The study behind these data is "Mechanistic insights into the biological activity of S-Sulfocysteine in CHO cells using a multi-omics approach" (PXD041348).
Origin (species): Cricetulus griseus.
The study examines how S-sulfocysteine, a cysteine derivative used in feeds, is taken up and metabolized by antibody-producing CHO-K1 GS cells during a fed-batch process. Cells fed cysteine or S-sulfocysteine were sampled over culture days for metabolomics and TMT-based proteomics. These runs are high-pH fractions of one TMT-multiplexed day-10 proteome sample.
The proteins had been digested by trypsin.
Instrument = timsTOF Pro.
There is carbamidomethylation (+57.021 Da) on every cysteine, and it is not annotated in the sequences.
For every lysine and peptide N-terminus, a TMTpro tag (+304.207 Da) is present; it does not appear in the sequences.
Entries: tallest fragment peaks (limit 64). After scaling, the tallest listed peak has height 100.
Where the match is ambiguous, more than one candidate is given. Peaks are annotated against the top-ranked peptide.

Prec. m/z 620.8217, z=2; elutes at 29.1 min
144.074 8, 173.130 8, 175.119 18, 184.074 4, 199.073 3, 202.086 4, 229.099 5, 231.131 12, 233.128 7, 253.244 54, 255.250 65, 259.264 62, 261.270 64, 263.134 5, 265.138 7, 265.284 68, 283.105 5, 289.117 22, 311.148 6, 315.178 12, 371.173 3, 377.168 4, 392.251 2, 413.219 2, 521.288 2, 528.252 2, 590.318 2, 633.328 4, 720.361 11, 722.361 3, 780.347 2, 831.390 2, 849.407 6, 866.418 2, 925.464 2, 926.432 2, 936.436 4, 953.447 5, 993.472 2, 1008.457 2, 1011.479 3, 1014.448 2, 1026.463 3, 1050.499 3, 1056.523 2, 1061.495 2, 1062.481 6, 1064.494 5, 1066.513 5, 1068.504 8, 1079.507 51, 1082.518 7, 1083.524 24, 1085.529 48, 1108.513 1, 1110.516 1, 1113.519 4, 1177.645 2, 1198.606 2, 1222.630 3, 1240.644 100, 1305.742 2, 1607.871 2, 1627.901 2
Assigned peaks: 175.119 = y1, 392.251 = b1, 521.288 = b2, 590.318 = b3-H2O, 633.328 = y7, 720.361 = y8, 722.361 = b5, 831.390 = y9-H2O, 849.407 = y9, 866.418 = b7, 953.447 = b8, 1066.513 = b9, 1240.644 = prec
Call: SESGGSGSLR (0.90)
PTMs: only the fixed ones; Formula: C43[13C]7H86N14[15N]2O20; Calculated monoisotopic mass: 1239.6380 Da; Backbone bonds with an ion: 7 of 9; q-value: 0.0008; Neutral mass: 1239.629 Da